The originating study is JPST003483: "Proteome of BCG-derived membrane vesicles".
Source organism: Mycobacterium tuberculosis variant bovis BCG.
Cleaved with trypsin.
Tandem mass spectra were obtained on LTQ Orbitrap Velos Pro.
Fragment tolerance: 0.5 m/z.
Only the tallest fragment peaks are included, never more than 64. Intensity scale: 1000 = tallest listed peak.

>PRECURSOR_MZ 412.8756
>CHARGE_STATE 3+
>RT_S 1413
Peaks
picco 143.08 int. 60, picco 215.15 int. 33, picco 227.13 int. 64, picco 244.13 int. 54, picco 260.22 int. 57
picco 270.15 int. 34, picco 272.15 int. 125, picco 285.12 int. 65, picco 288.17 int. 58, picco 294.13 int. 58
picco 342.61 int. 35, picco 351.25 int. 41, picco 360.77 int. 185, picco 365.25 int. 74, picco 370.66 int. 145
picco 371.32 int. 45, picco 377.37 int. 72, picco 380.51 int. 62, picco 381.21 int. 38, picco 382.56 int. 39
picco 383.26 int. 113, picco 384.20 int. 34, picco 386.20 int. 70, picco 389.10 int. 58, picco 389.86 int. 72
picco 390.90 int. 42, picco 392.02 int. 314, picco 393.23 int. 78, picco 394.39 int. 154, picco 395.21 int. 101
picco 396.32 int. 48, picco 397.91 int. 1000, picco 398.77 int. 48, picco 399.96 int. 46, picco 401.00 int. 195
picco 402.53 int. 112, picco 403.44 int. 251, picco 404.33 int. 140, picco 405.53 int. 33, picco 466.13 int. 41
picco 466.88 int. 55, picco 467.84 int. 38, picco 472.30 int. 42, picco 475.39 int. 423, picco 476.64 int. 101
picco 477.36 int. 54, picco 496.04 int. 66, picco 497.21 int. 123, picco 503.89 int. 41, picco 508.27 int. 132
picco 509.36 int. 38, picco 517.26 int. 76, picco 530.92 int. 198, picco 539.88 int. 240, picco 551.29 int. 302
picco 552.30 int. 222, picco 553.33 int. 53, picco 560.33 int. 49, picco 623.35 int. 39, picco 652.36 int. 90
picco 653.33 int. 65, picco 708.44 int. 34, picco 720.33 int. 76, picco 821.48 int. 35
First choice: [Carbamidomethyl]-TEKTPDDVFK, probability 75% or TE[Carbamidomethyl]KTPDDVFK, probability 5% or something else, probability 20%
The fragments leave the site open.
From protein: Glutamine synthetase (glnA1, P9WN39) | Protein positions: 2-11
Assigned peaks for the leading candidate: y2 294.13 | y4 508.27 | y5 623.35 | y6 720.33 | y6++ 360.77 | y7 821.48 | y8++ 475.39 | y9++ 539.88 | b2 288.17 | b4 517.26 | b6++ 365.25 | b8++ 472.30 | y9-H2O++ 530.92 | b2-H2O 270.15 | y4 isotope 509.36